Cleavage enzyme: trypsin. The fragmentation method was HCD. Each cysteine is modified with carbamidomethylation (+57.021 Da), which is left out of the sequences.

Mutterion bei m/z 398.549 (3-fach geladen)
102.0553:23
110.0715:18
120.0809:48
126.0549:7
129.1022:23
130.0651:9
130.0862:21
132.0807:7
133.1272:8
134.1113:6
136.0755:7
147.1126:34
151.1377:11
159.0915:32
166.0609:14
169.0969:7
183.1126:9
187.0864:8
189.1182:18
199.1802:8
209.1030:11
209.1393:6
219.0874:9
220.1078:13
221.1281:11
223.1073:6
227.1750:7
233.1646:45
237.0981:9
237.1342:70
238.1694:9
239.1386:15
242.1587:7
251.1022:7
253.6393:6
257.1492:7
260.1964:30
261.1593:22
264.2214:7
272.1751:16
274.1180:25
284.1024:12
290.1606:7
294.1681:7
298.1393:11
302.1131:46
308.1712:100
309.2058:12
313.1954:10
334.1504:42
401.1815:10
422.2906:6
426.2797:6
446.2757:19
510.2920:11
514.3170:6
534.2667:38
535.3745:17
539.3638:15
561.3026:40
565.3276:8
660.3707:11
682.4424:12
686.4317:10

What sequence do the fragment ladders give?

From precursor m/z 398.549 and charge 3+, the neutral mass comes to 1192.625 Da.

y series, reading in from the C-terminus, initial value water plus a proton (19.018):
y1 147.1126: +128.0948 = K
y2 260.1964: +113.0838 = L/I
y3 446.2757: +186.0793 = W
y4 561.3026: +115.0269 = D
y5 660.3707: +99.0681 = V
Remainder from the last y ion to MH+: 533.26 = a gap, not read here

b series read N-terminus first; origin at a proton (1.007):
b2 237.1342: +236.1269 = a mass that would fit H + V
b3 308.1712: +71.0370 = A
b5 534.2667: +226.0955 = a mass that would fit E + P

From these steps alone: (236.1269 Da)A(226.0955 Da)VDWLK. I and L are not distinguished.

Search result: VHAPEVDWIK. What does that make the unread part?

VH accounts for the 236.1269 gap (calc. 236.127).
PE accounts for the 226.0955 gap (calc. 226.095).
Its calculated mass is 1192.624 Da, and the precursor gives 1192.625.

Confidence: 99%
Assigned peaks: 308.1712 (b(3)); 237.1342 (b(2)); 561.3026 (y(4)); 534.2667 (b(5)); 147.1126 (y(1)); 159.0915 (Imm-W); 260.1964 (y(2)); 129.1022 (y(1)-H2O); 102.0553 (Imm-E); 130.0862 (y(1)-NH3); 446.2757 (y(3)); 110.0715 (Imm-H); 660.3707 (y(5)); 298.1393 (int APE); 401.1815 (int VDW); 290.1606 (b(3)-H2O); 209.1393 (a(2))